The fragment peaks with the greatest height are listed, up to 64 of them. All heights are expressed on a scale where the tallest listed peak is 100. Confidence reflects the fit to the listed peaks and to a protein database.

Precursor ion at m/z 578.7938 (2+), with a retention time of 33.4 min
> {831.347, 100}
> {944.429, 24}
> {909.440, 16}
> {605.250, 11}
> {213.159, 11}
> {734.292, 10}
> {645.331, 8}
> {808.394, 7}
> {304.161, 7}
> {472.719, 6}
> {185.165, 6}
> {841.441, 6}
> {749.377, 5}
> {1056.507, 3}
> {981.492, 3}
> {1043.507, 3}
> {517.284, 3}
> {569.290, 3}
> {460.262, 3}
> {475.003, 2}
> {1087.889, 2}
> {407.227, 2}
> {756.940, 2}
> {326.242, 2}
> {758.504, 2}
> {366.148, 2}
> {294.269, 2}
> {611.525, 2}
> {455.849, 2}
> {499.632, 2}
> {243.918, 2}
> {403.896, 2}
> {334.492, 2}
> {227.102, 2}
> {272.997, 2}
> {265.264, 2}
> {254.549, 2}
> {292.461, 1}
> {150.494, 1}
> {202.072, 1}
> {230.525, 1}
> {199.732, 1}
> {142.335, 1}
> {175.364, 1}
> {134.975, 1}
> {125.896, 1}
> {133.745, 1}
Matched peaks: 304.161 y2 +ER, 605.250 y5 +GED, 734.292 y6 +E, 831.347 y7 +P, 944.429 y8 +L, 472.719 y8²⁺, 1043.507 y9 +V, 213.159 b2 +IV, 326.242 b3 +L, 185.165 a2, 227.102 internal-PE
Candidate: IVLPEGEDER [very high, 99%]
Chemical formula: C49H81N13O19
Mass error: -3.6 ppm
Organism: Staphylococcus aureus

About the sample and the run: The sample was prepared from Staphylococcus aureus. Sample conditions: extract: insoluble protein fraction, trypsin digest. Cleavage enzyme: trypsin. Instrument: Q Exactive.